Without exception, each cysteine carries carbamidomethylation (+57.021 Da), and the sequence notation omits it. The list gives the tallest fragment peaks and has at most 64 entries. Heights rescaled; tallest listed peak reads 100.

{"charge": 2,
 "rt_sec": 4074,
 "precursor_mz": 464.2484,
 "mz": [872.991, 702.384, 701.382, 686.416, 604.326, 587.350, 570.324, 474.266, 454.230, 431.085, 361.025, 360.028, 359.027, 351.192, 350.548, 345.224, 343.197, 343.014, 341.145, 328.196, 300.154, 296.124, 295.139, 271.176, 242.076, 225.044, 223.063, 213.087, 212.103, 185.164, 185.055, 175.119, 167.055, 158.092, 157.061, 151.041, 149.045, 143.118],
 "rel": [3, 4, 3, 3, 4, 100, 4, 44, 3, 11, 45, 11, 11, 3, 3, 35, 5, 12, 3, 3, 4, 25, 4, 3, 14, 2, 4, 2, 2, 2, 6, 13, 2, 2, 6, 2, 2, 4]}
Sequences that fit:
#1 QPDLIEGR (prob. 0.70)
#2 QPDLEIGR (prob. 0.20)
Neutral mass: 926.482 Da
Interpreted peaks (top candidate):
  587.350 y5
  474.266 y4
  175.119 y1
  570.324 y5-NH3
  300.154 int IEG
  702.384 y6
  341.145 b3
  454.230 b4
  158.092 y1-NH3
  213.087 int PD

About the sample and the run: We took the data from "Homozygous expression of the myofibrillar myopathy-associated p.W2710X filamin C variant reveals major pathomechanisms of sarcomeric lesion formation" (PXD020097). Taxonomy: Mus musculus. Conditions of this sample: material: soleus muscle fiber sarcoplasm, laser-microdissected; extract: tryptic digest. Protease: trypsin. The instrument was Q Exactive.